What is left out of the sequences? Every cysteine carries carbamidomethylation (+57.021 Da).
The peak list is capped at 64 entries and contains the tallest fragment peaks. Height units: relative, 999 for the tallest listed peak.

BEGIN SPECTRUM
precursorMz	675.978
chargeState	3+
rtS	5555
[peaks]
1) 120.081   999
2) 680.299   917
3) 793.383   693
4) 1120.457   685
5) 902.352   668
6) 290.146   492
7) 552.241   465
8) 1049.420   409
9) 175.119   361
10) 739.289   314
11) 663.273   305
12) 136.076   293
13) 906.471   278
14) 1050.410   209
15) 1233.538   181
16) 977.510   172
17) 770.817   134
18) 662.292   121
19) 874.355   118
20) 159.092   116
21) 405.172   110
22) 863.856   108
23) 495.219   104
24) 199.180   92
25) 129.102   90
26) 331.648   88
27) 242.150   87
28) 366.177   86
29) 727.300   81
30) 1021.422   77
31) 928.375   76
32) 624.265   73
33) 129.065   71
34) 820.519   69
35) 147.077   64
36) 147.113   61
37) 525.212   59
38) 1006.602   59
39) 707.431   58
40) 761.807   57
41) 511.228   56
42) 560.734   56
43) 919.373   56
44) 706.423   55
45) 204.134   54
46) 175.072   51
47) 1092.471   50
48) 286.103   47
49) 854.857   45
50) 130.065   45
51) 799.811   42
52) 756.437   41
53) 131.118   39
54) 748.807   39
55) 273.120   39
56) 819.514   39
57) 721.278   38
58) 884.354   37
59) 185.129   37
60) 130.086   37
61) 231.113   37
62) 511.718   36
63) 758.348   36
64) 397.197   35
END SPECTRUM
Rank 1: DLHEEDYFALIQFDDR
Match confidence: very strong
Lower-ranked matches: none found
Modified residues: none
Chemical formula: C91H128N22O31
Monoisotopic mass: 2024.9116 Da
Backbone bonds with an ion: 13 of 15
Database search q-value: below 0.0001
Measured neutral mass: 2024.912 Da
Residues whose order the peaks leave open: D1-H3
Annotated peaks: y1 = 175.12 | y2 = 290.15 | y3 = 405.17 | y4 = 552.24 | y5 = 680.30 | y6 = 793.38 | y6^2 = 397.20 | y7 = 906.47 | y8 = 977.51 | b3 = 366.18 | b4 = 495.22 | b5 = 624.27 | b6 = 739.29 | b7 = 902.35 | b8 = 1049.42 | b8^2 = 525.21 | b9 = 1120.46 | b9^2 = 560.73 | b10 = 1233.54 | y2-NH3 = 273.12 | y5-H2O = 662.29 | y5-NH3 = 663.27 | y5-H2O^2 = 331.65 | b6-H2O = 721.28 | a7 = 874.36 | a8 = 1021.42 | int. AL = 185.13 | int. IQ = 242.15 | imm(F) = 120.08 | imm(Y) = 136.08

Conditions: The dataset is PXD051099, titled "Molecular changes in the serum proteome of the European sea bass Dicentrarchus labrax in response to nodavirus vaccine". Species: Dicentrarchus labrax. The sample: material: blood serum. The enzyme used for digestion was trypsin. Analysis was carried out on Orbitrap Exploris 480.